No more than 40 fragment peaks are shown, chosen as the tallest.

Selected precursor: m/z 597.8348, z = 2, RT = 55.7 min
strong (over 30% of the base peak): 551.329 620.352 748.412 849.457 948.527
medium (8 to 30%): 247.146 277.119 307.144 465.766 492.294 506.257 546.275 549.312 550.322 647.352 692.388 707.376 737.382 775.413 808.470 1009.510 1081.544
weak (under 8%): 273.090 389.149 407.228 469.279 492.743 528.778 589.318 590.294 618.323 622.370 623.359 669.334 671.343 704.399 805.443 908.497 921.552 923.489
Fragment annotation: y4 = 492.294, y5 +G = 549.312, y6 +A = 620.352, y8 +GA = 748.412, y9 +T = 849.457, y10 +V = 948.527, b2 +VF = 247.146, y10-H2O 2+ = 465.766, precursor-NH3 2+ = 589.318
Proposed sequence: VFVTGAAGFIGR
Conf.: 0.99
Molecular formula: C56H87N15O14
Share of listed intensity explained: 46%
Bonds covered: 6 of 11
Precursor neutral mass: 1193.655 Da

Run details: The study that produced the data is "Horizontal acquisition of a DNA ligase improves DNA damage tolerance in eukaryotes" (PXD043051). The sample was taken from Adineta vaga. Sample details: material: whole animal soluble protein extract. Digestion of the proteins employed trypsin. Spectrometer: timsTOF Pro.